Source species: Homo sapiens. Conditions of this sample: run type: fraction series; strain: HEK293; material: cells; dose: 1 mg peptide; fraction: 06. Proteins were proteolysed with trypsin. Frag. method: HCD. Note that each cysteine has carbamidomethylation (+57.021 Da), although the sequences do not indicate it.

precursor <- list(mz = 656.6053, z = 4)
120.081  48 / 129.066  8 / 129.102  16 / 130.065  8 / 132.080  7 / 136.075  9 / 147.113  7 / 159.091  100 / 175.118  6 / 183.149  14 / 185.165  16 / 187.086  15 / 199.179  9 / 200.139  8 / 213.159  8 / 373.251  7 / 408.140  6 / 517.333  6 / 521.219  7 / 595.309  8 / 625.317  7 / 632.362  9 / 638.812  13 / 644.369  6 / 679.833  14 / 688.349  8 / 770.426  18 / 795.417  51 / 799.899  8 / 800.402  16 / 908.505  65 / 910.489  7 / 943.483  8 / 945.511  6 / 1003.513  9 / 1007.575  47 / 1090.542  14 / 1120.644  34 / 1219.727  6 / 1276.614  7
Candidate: GAWSNVLRGMGGAFVLVLYDELKK
Match confidence: weak
Competing matches: GAWSNVLRGMGGAFVLVLYDEIKK - weak
I/L variants: identical fragment masses.
Neutral mass: 2622.392 Da
Explained peaks (top candidate):
120.081  48 = Imm-F / 129.066  8 = b2 / 129.102  16 = y1-18 / 130.065  8 = none / 132.080  7 = none / 136.075  9 = Imm-Y / 147.113  7 = y1 / 159.091  100 = Imm-W / 175.118  6 = none / 183.149  14 = none / 185.165  16 = internal VL-28 / 187.086  15 = none / 199.179  9 = none / 200.139  8 = none / 213.159  8 = internal VL / 373.251  7 = none / 408.140  6 = internal YDE / 517.333  6 = y4 / 521.219  7 = none / 595.309  8 = none / 625.317  7 = none / 632.362  9 = y5 / 638.812  13 = none / 644.369  6 = none / 679.833  14 = none / 688.349  8 = none / 770.426  18 = y21^3 / 795.417  51 = y6 / 799.899  8 = none / 800.402  16 = b16-17^2 / 908.505  65 = y7 / 910.489  7 = none / 943.483  8 = none / 945.511  6 = none / 1003.513  9 = none / 1007.575  47 = y8 / 1090.542  14 = none / 1120.644  34 = none / 1219.727  6 = y10 / 1276.614  7 = none